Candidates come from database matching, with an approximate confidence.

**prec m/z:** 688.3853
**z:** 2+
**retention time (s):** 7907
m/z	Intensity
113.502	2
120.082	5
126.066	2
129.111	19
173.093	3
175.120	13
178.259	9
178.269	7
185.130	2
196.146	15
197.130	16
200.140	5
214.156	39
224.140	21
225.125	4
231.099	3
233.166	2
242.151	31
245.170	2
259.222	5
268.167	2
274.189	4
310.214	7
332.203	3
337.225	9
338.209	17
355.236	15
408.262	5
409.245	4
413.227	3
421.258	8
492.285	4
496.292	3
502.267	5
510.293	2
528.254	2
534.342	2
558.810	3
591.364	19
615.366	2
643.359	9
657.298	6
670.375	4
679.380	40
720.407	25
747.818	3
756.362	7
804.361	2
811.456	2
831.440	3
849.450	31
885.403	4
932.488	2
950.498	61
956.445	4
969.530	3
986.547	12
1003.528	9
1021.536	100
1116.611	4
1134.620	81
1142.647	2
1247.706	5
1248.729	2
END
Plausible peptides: {"QLIATEEGLFVR": "confident, 99%"}
Mods: none | Precursor error: +3.9 ppm | Matched intensity: 77% | Bonds covered: 11 of 11 | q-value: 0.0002 | Source protein: Probable gluconolactonase protein (Calcium-binding regucalcin-like) (RHE_CH00852, Q2KBX3) | Position in protein: 72-83 | Protein's organism: Rhizobium etli | Precursor neutral mass: 1374.756 Da | Order not fixed by the main ion series: none
Peak identities: 120.082 imm F, 173.093 AT internal, 175.120 y1, 185.130 IA internal, 214.156 a2, 224.140 b2-H2O, 225.125 b2-NH3, 231.099 TE internal, 242.151 b2, 274.189 y2, 337.225 b3-H2O, 338.209 b3-NH3, 355.236 b3, 408.262 b4-H2O, 409.245 b4-NH3, 421.258 y3, 502.267 y9-H2O^2, 510.293 b5-NH3, 534.342 y4, 558.810 y10-H2O^2, 591.364 y5, 679.380 precursor-H2O^2, 720.407 y6, 831.440 y7-H2O, 849.450 y7, 932.488 y8-H2O, 950.498 y8, 1003.528 y9-H2O, 1021.536 y9, 1116.611 y10-H2O, 1134.620 y10, 1247.706 y11

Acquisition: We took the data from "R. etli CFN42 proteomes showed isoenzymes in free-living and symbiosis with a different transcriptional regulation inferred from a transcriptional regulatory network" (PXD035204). Sample species: Rhizobium etli CFN 42. Sample conditions: strain: CFN42; material: bacteroids from root nodules; setting: symbiosis with Phaseolus vulgaris; time: 18 days post-inoculation. The sample was digested using trypsin. Fragment spectra were generated by HCD and measured on LTQ.